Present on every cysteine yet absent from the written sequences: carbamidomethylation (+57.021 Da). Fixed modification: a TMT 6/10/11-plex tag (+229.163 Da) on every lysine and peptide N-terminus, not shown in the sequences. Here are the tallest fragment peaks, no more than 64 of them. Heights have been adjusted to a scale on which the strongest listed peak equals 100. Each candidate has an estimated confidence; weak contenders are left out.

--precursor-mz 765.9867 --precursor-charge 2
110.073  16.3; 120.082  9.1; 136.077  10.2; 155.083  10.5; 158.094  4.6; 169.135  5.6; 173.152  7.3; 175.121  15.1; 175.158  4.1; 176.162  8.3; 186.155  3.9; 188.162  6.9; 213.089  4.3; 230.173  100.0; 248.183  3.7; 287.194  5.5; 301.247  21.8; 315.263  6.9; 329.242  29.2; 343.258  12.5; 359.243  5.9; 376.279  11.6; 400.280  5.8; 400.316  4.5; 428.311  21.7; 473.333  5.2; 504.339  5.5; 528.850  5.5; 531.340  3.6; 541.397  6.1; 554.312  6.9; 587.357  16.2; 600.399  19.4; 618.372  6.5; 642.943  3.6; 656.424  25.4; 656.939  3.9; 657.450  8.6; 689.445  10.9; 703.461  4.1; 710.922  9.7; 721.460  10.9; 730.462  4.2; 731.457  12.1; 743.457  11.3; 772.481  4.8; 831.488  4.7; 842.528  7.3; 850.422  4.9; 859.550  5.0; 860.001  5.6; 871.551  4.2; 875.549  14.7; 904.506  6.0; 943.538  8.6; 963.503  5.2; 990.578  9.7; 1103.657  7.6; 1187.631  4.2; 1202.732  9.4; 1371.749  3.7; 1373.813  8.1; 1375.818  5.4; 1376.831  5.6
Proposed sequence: VVLDSVKLEA (prob. 99%)
Calculated mass: 1529.9434 Da
Precursor error: +10.1 ppm
Matched intensity: 49%
Bonds covered: 9 of 9
Source protein: Tubulin-specific chaperone A (Tbca, P48428)
Ions assigned: cleaved tag 230.173, a1 301.247, b1 329.242, a2 400.316, b2 428.311, b3 541.397, b7^2 600.399, b4 656.424, b8^2 656.939, y4 689.445, b9^2 721.460, b5 743.457, b6 842.528, y6 875.549, y7 990.578, y8 1103.657, y9 1202.732
Likely co-fragmented peptide: LTSSLPDVEALR/2 at m/z 765.45, with y1 175.121, y3 359.243, b3 531.340, y5 587.357, b4 618.372, b5 731.457, b7 943.538, y11 1187.631

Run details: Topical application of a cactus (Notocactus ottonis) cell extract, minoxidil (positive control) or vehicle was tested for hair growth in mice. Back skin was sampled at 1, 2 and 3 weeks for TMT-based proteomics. Experimental condition: organism: Mus musculus; material: skin; treatment: vehicle (propylene glycol, ethanol, water); time: 1 week; fraction: 4. Enzyme: trypsin. The mass spectrometer used was Q Exactive, with HCD as the fragmentation method.